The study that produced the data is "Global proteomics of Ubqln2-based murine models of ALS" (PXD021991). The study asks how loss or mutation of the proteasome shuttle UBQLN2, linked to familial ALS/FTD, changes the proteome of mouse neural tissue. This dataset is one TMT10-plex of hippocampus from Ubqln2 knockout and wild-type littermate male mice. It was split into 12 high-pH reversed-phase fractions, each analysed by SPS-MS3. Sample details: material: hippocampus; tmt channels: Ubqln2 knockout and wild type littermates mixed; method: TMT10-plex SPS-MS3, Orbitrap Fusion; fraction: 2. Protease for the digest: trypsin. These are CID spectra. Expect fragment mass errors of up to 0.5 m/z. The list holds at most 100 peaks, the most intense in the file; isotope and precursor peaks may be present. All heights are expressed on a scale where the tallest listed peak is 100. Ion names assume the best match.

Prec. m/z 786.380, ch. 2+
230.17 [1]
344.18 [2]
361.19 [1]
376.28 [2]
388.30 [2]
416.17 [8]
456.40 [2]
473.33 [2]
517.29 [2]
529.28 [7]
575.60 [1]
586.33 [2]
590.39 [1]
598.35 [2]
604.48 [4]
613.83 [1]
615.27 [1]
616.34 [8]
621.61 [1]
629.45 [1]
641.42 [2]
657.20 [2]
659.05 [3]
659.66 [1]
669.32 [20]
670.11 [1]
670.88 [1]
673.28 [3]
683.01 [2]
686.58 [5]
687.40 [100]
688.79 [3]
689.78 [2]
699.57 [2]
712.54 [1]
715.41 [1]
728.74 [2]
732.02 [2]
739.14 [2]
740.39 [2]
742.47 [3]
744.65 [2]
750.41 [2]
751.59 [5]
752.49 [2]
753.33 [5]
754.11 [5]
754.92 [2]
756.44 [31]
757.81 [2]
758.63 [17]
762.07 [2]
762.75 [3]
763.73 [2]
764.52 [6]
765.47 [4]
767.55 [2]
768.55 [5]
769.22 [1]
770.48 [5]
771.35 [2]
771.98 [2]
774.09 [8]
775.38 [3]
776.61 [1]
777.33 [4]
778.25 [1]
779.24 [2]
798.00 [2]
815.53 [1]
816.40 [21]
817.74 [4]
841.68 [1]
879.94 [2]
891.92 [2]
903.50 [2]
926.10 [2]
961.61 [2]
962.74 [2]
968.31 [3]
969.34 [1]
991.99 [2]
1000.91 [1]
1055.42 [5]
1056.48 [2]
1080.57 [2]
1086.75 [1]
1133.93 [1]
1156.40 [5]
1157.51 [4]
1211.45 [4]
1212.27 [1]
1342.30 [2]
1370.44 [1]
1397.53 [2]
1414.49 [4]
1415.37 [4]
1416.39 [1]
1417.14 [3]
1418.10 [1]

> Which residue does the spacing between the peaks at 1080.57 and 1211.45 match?
The observed gap, 130.88, agrees with the residue mass of methionine (M), 131.04.

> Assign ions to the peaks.
756.44 = y5, 968.31 = y7 +PD, 1055.42 = y8 +S, 1156.40 = y9 +T, 416.17 = b1 +[TMT6plex]-W, 604.48 = b3 +TS, 816.40 = b5 +PD, 1080.57 = b7 +YT, 1211.45 = b8 +M, 1397.53 = b9 +W, 673.28 = a4, 777.33 = precursor-18^2, 969.34 = y7 13C, 1056.48 = y8 13C, 1157.51 = y9 13C, 1212.27 = b8 13C

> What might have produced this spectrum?
[TMT6plex]-WTSPDYTMWR, 99%

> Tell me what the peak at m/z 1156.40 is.
The peak at m/z 1156.40 belongs to y9, i.e. the last 9 residues (TSPDYTMWR), charge 1+.

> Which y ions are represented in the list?
y5, y7, y8 and y9.

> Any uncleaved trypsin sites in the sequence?
Zero missed sites.

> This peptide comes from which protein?
Teneurin-2 (Tenm2, Q9WTS5, Mus musculus), residues 2427 to 2436.